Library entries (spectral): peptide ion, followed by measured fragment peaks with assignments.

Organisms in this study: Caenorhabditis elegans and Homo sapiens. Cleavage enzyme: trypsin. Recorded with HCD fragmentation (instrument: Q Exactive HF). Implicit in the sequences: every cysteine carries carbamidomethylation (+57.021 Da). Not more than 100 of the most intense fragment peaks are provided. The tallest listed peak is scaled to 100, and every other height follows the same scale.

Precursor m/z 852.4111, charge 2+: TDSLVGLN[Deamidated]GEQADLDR
120.0811 12
126.0552 5
129.0659 5
129.1023 16
130.0865 5
132.0563 4
136.0759 12
138.0550 10
143.1175 4 internal-GL-CO
147.1134 16
152.0572 5
157.1333 10
158.0926 5 y1-NH3
168.0656 5
169.0971 6
169.1329 5
171.0764 5
171.1127 6 internal-GL
173.1282 18 internal-SL-CO
175.1190 63 y1
183.1129 6 internal-SL-H2O
185.1283 11
185.1652 6 internal-LV-CO
186.0878 7
187.1446 4
189.0872 7 a2
197.1290 9
199.1813 6
201.1238 27 internal-SL
203.0663 5 internal-DS
204.0867 5
210.0561 6
212.1036 5
213.1597 8 internal-LV
214.1556 6
215.1395 5
217.0820 42 b2
217.1041 4
226.1193 4
228.1346 6
230.1141 8
232.1113 7
257.1250 5
262.0859 6
262.1408 7
282.1790 5 internal-SLV-H2O
286.1035 71 b3-H2O
290.1464 10 y2
297.1571 4
298.1406 11 internal-DSL-H2O
300.1909 6 internal-SLV
304.1136 81 b3
315.1300 7 internal-GEQ
316.1516 9 internal-DSL
325.1873 11
339.2020 4
343.1987 7
353.1823 5
358.1622 5
371.1922 25
381.1772 6
389.2038 15 a4
399.1873 44 b4-H2O
403.2324 32 y3
415.2193 4 internal-DSLV
417.1960 24 b4
418.2052 4
456.2130 4
471.2466 4
474.2215 5
488.2711 5
498.2545 5 b5-H2O
516.2532 8
518.2526 10 y4
555.2792 4 b6-H2O
582.2619 4
589.2917 10 y5
630.2919 14
717.3525 13 y6
748.3712 9
846.3968 5 y7
892.3783 7
903.4194 61 y8
944.4886 8
1001.4189 12 y9-NH3
1003.4313 8
1018.4449 89 y9
1021.4322 11
1088.5442 8
1116.5138 8
1131.5322 18 y10
1134.5070 8
1170.5399 6 y11-H2O
1171.5272 7 y11-NH3
1188.5509 100 y11
1190.5397 8
1248.5774 6
1263.5549 7
1287.6190 32 y12
1361.6505 4
Match confidence: very high

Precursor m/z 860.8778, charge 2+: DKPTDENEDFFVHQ
120.0810 30 immonium F
129.1024 68
130.0499 6 y1-NH3
130.0864 4
136.0620 10
136.0756 38
147.0765 21 y1
147.1130 12
152.0565 8
156.0768 5
171.1130 18
175.1185 12
181.0955 4
184.1078 10
185.1280 4
186.0887 4
198.1240 6
199.1076 15
200.1023 18
209.0920 20
209.1397 5
212.1045 4
216.0980 6
221.1021 4
226.1187 40 b2-H2O
227.1019 8 b2-NH3
235.1461 5
237.1339 10
242.1502 6
243.1352 4
244.1296 15 b2
244.1651 7
249.0986 12
254.1494 7
262.1396 4
266.1248 14 y2-H2O
283.1438 34
284.1352 100 y2
289.1610 7
296.1238 7 internal-PTD-H2O
311.1389 32
314.1346 15 internal-PTD
341.1809 5 b3
347.1736 6
355.1991 5
373.1470 4
382.1755 8
383.2083 16 y3
399.2002 7
400.2052 7
443.1762 9 internal-PTDE
482.2339 4
500.2270 4
510.2376 4
511.2367 5
530.2692 11 y4
540.1962 5
548.2280 4
557.2272 8
655.7977 4
658.2860 4
666.2820 6
677.3372 15 y5
686.2783 8
730.3122 8 y12-H2O(2+)
739.3151 33 y12(2+)
775.3502 5 y6-NH3
778.8417 5 b13-H2O(2+)
792.3699 10 y6
796.3933 8
801.2861 11
803.3480 5 y13(2+)
826.3714 4
842.3763 5
921.4123 6 y7
948.3570 6
1030.4781 9
1031.4777 12
1035.4454 14 y8
1077.4038 4
1095.4470 17
1096.4683 13
1143.5524 4
1144.5554 6
1146.5212 6
1164.4877 7 y9
1176.4646 5
1191.5071 4
1194.5006 6
1249.5566 5
1262.5120 4 y10-NH3
1264.6903 4
1279.5293 18 y10
1331.5435 7
1338.5464 7 b11
1380.5609 18 y11
1409.5979 6
1437.6038 9 b12
1477.6285 29 y12
1575.7064 4
Match confidence: very high

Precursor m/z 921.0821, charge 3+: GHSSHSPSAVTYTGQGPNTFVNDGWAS
195.0880 36 b2
201.1240 18 internal-VT
216.1142 22 internal-GW-CO
230.0766 44 internal-ND
237.1239 20 internal-TY-CO
244.1087 26 internal-GW
253.1778 15
254.1604 23
265.1182 24 internal-TY
287.0992 32 internal-NDG
295.1412 15 internal-PNT-H2O
302.1346 57
313.1504 23 internal-PNT
315.2026 50
359.1344 15 internal-DGW
369.1906 34
370.1794 19
380.1615 14 b8-H2O(2+)
385.1726 34
386.2390 55
401.2042 19
404.1972 25
405.1866 18
415.6786 40 b9-H2O(2+)
416.1873 14
424.6862 50 b9(2+)
445.1857 19
460.2192 42 internal-PNTF
462.2127 24
463.2073 27
465.2165 15 b10-H2O(2+)
474.2200 57 b10(2+)
484.2402 58
485.3105 14
502.2509 24
506.2130 27 b5
506.7321 15
507.2231 14
515.7389 100 b11-H2O(2+)
524.7445 55 b11(2+)
544.2297 19
555.2730 18
562.2660 22
563.2618 24
575.2349 20 b6-H2O
583.3065 26
593.2419 72 b6
597.2700 36 b12-H2O(2+)
598.2935 14
606.2775 15 b12(2+)
656.8011 23 b13(2+)
681.4322 41
685.3094 20 b14(2+)
749.3452 20 b15(2+)
777.8463 32 b16(2+)
782.4830 13
792.3510 13
830.3547 17 b9-H2O
845.3741 14
848.3682 51 b9
891.4149 17
893.4059 22
902.4117 25
903.4026 30
911.9145 57
916.4097 14
919.4194 63
923.4291 13
924.9152 25 b19-H2O(2+)
933.9225 23 b19(2+)
947.4339 96 b10
993.4589 18
998.4437 27 b20-H2O(2+)
1007.4642 18 b20(2+)
1030.4706 63 b11-H2O
1048.4827 54 b11
1056.9918 25 b21(2+)
1069.5967 31
1170.6418 54
1188.5431 14 y23-NH3(2+)
1191.0365 14 b24-H2O(2+)
1191.5391 30 b24-NH3(2+)
1193.5261 17 b12-H2O
1200.0372 42 b24(2+)
1211.5502 34 b12
1212.5339 17
1241.6711 64
1250.5831 15
1278.5835 19
1294.5682 20 b13-H2O
1312.5884 21 b13
1369.6100 17 b14
1379.6233 13
1380.6296 15
1436.6418 22
1437.6542 24
1441.7990 27
1472.6427 17
1497.6670 49 b15
1554.6794 22 b16
Match confidence: very high